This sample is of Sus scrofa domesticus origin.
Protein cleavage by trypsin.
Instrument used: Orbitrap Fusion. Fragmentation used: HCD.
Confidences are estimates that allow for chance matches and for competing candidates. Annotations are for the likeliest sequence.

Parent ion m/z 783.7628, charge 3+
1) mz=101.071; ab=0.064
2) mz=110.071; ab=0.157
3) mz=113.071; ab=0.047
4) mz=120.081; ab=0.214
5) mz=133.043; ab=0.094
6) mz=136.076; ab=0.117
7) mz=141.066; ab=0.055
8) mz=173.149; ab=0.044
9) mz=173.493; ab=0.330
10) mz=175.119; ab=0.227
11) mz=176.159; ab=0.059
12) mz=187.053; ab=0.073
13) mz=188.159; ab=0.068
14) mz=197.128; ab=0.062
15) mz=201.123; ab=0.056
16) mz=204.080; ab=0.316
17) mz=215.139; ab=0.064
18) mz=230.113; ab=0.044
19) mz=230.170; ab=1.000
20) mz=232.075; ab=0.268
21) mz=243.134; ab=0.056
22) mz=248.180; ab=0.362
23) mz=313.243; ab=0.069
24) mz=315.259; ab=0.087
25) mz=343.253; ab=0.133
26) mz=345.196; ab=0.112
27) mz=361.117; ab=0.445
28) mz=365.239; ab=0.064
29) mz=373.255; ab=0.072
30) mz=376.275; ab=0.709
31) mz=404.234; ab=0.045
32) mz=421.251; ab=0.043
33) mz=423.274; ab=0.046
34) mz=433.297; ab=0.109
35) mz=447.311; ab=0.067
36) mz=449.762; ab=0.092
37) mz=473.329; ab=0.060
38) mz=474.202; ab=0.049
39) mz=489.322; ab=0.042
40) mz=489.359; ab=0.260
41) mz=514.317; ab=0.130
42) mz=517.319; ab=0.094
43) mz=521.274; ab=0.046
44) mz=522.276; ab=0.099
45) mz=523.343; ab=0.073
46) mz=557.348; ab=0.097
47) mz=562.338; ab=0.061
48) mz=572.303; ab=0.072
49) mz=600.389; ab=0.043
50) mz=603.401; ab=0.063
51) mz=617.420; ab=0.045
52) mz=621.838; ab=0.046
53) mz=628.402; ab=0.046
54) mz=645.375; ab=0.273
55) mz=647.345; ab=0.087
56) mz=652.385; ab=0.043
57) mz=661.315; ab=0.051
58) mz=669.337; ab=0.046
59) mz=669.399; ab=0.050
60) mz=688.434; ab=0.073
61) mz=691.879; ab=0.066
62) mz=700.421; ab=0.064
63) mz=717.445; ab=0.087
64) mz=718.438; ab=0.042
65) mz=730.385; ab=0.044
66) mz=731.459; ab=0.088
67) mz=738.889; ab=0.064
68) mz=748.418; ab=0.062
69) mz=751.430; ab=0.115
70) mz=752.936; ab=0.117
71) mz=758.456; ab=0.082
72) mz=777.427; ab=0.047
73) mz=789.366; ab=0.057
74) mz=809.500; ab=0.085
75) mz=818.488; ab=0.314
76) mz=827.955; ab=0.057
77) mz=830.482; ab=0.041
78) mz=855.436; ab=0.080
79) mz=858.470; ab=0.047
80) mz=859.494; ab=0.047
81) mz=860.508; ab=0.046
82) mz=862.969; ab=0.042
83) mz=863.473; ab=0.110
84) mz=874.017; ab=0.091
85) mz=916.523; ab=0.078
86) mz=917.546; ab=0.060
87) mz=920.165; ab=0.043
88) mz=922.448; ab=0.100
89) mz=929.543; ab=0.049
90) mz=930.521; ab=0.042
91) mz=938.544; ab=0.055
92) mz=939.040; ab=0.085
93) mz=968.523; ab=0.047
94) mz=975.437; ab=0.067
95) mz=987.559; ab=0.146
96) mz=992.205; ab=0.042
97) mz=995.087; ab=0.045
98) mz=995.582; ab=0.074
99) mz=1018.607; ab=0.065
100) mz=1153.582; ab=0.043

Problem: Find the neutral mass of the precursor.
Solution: Computed: 2348.267 Da. Method: (m/z − 1.00728) × 3.

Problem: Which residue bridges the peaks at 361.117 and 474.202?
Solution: Spacing 113.085 -> leucine or isoleucine (L/I), residue mass 113.084.

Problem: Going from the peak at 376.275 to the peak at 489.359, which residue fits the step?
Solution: A difference of 113.084 is observed; it matches leucine or isoleucine (L/I), residue mass 113.084.

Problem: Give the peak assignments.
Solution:
376.275: y1 +K(tmt)
489.359: y2 +L
603.401: y3 +N
717.445: y4 +N
818.488: y5 +T
1018.607: y7 +TV
688.434: y8++ +K(tmt)
809.500: y10++ +EL
874.017: y11++ +E
938.544: y12++ +E
995.087: y13++ +L
232.075: b2 +C(cam)A
361.117: b3 +E
474.202: b4 +L
700.421: y4-NH3
929.543: y12-H2O++
922.448: b14-NH3++
133.043: a1
204.080: a2
600.389: int. ELK(tmt)
230.170: whole tag
939.040: y12++ isotope
995.582: y13++ isotope

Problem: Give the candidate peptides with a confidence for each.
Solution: C(cam)AELEEELK(tmt)TVTNNLK(tmt)
Reliability: confident

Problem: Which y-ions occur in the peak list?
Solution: y1, y2, y3, y4, y5, y7, y8, y10, y11, y12 and y13.